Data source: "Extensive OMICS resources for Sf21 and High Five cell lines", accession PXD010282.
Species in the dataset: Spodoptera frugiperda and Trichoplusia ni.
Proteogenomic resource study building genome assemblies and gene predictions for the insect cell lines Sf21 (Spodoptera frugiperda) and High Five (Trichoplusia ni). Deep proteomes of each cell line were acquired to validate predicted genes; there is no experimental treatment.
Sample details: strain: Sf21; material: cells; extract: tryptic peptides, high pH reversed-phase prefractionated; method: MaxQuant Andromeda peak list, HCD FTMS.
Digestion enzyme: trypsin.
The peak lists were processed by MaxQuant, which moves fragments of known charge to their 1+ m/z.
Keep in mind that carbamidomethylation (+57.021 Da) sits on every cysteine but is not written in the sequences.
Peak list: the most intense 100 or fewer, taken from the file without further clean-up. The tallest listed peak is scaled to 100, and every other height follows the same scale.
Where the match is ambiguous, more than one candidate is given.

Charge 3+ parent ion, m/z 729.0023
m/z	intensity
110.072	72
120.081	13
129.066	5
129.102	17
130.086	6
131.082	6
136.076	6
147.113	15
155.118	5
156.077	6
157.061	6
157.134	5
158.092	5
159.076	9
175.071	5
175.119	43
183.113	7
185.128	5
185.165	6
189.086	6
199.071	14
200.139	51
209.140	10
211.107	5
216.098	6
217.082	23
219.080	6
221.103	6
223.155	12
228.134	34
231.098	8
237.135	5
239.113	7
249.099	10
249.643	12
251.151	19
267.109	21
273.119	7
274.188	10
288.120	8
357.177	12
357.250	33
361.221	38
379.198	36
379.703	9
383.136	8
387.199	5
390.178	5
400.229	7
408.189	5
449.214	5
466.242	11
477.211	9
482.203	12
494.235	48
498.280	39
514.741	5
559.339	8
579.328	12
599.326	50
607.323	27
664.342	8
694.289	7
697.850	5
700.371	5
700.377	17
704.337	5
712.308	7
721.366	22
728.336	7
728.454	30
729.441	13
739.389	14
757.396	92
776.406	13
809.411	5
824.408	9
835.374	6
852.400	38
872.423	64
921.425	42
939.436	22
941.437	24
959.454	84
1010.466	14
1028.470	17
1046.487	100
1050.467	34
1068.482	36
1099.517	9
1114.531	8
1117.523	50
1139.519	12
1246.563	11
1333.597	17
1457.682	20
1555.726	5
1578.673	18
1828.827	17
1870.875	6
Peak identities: y1 175.119; y2 274.188; y3 361.221; y4 498.280; y4++ 249.643; y5 599.326; y6 700.371; y7 757.396; y7++ 379.198; y8 872.423; y9 959.454; y10 1046.487; y11 1117.523; y12 1246.563; y13 1333.597; y16 1578.673; y18 1828.827; b2 228.134; b3 357.177; b4 494.235; b5 607.323; b6 664.342; b7 721.366; b8 852.400; b9 939.436; b10 1068.482; b11 1139.519; y1-NH3 158.092; y7-H2O 739.389; y9-H2O 941.437; y10-H2O 1028.470; y10-H2O++ 514.741; y11-H2O 1099.517; b2-NH3 211.107; b4-NH3 477.211; b7-NH3 704.337; b8-NH3 835.374; b9-H2O 921.425; b10-H2O 1050.467; a2 200.139; a4 466.242; a5 579.328; a8 824.408; int(AS-CO) 131.082; int(SS-H2O) 157.061; int(AS) 159.076; int(SS) 175.071; int(SE-CO) 189.086; int(SE-H2O) 199.071; int(SE) 217.082; int(MS) 219.080; int(TH-H2O) 221.103; int(HL-CO) 223.155; int(TH) 239.113; int(EH-H2O) 249.099; int(HL) 251.151; int(EH) 267.109; int(SEA) 288.120; Imm-H 110.072; y7++ isotope 379.703
Peptide candidates:
* NLEHLGGMSEASSDGTTHSVR, probability 0.99
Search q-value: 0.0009 | Observed mass: 2183.985 Da | Cleavage: one end was not made by the enzyme | Order not fixed by the main ion series: N1-L2